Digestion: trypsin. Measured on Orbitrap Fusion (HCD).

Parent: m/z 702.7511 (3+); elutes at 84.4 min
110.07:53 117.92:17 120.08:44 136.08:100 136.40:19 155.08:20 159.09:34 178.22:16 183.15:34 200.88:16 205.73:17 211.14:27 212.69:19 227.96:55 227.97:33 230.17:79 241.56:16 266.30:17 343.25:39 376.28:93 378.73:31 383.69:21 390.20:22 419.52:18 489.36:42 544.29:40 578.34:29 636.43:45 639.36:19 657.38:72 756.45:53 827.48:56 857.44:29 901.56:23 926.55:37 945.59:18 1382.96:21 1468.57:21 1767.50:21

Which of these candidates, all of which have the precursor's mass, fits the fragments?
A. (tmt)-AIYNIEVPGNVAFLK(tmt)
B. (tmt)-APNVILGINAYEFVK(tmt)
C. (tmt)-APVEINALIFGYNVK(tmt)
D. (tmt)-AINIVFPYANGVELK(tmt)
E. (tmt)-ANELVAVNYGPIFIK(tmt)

Option E. Matched ions (b and y): 3 for A, 1 for B, 1 for C, 2 for D and 8 for E.

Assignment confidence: confident, 99%
Fragment ions: imm. F (120.08), imm. Y (136.08), internal-GP (155.08), internal-PI-CO (183.15), internal-PI (211.14), intact tag (230.17), y1 (376.28), y2 (489.36), b3 (544.29), y3 (636.43), b4 (657.38), b5 (756.45), b6 (827.48), b7 (926.55)